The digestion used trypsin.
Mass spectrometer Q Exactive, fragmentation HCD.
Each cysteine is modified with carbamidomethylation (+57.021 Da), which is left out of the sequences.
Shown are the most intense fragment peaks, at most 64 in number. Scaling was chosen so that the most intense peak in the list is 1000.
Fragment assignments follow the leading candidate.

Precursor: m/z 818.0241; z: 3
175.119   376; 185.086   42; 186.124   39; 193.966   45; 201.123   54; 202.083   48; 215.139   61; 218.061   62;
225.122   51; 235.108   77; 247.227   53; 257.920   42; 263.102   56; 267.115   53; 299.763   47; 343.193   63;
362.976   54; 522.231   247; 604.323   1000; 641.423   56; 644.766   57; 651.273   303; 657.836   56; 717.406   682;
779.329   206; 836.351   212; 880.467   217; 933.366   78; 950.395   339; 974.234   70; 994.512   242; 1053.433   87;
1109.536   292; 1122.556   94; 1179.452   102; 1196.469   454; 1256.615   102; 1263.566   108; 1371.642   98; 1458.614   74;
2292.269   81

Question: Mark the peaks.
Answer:
175.12,y1
218.06,internal GC
235.11,internal DF-CO
263.10,internal DF
522.23,b4
604.32,y5
651.27,b5
717.41,y6
779.33,b6
836.35,b7
880.47,y7
933.37,b8-NH3
950.40,b8
994.51,y8
1109.54,y9
1196.47,b10
1256.62,y10
1371.64,y11

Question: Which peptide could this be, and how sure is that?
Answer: RYSDEQGNMDFDNYIGCLVR, probability 0.99

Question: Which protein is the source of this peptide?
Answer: Calpain small subunit 1 (CPNS1, B5X6W1), residues 164 to 183.